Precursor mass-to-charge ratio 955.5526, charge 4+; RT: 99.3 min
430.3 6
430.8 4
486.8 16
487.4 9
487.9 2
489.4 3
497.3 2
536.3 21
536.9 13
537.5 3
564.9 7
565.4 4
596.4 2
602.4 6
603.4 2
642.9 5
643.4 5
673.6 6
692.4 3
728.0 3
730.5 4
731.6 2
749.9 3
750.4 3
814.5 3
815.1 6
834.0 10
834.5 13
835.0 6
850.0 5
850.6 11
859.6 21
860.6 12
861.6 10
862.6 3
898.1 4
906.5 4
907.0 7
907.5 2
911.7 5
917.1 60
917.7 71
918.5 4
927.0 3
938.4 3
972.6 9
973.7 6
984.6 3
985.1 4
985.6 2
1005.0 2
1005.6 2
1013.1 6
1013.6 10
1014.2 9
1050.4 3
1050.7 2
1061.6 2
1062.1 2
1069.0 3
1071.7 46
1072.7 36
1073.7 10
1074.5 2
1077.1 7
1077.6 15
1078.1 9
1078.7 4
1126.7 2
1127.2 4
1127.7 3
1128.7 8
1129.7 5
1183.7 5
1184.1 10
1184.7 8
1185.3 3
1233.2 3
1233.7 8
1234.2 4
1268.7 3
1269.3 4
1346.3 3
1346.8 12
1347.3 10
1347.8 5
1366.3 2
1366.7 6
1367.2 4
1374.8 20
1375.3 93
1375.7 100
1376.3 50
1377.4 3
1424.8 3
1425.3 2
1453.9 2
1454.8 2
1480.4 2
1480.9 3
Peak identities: y8 at 1128.7 | y16^2 at 984.6 | y17^2 at 1013.1 | y18^2 at 1077.6 | y19^2 at 1126.7 | y20^2 at 1184.1 | y21^2 at 1233.2 | y24^2 at 1374.8 | y24^3 at 917.1 | b2 at 489.4 | b3 at 602.4 | b4 at 673.6 | b5 at 730.5 | b6 at 859.6 | b7 at 972.6 | b7^2 at 486.8 | b8 at 1071.7 | b8^2 at 536.3 | b12 at 1453.9 | b14^2 at 834.0 | b24^2 at 1346.3 | b16-H2O^2 at 917.7 | b3 13C at 603.4 | b5 13C at 731.6 | b6 13C at 860.6 | b7 13C at 973.7 | b8 13C at 1072.7 | y8 13C at 1129.7 | b12 13C at 1454.8
Assignment: [TMTpro]-LALAGELVPDAVNVQGGVIAEDVRPGLPLAEK[TMTpro]
Estimated probability: 0.99
Modifications: a TMTpro tag on the N-terminus and a TMTpro tag on K32
Intensity explained: 42%
Backbone bonds with an ion: 14 of 31
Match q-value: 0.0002
Observed mass: 3818.181 Da

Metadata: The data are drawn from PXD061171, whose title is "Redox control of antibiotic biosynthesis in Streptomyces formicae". The sample derives from Streptomyces formicae. Conditions of this sample: material: whole-cell biomass; medium: SFM agar; time: 5 days growth. The proteins were cleaved with trypsin. Fragmentation: CID; instrument: Orbitrap Eclipse. Fragment masses are of low resolution, good to about 0.5 m/z.